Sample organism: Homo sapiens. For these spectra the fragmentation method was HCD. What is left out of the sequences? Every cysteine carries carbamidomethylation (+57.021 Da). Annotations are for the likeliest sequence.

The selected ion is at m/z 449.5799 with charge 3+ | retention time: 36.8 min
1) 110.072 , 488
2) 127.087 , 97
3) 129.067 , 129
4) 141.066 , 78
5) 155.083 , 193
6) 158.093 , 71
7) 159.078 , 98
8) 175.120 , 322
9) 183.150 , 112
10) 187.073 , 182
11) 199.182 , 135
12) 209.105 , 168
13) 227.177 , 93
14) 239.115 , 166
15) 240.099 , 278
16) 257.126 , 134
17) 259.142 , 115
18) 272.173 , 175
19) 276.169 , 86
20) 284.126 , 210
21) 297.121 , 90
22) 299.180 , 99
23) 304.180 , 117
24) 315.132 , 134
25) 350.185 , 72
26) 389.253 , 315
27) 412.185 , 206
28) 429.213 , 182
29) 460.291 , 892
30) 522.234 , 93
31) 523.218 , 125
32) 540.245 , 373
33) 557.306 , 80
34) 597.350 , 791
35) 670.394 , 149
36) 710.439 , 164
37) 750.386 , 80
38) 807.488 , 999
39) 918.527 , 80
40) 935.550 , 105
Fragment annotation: y1 +R = 175.120; y2 +T = 276.169; y3 +L = 389.253; y4 +A = 460.291; y5 +H = 597.350; y5²⁺ = 299.180; y6 +L = 710.439; y7 +P = 807.488; y8 +Q = 935.550; b2 +PG = 155.083; b3 +E = 284.126; b4 +Q = 412.185; b5 +Q = 540.245; b7 +PL = 750.386; y1-NH3 = 158.093; y2-NH3 = 259.142; y8-NH3 = 918.527; b5-H2O = 522.234; b5-NH3 = 523.218; a2 = 127.087; int(GE-CO) = 159.078; int(GE) = 187.073; int(HA) = 209.105; int(QQ) = 257.126; int(GEQ-H2O) = 297.121; int(GEQ) = 315.132; H immonium = 110.072
Best hit: PGEQQPLHALTR (very strong)
Formula: C58H95N19O18
Explained intensity: 79%
Source protein: Insulin-like growth factor-binding protein 1 (IGFBP1, P08833)
Protein positions: 88-99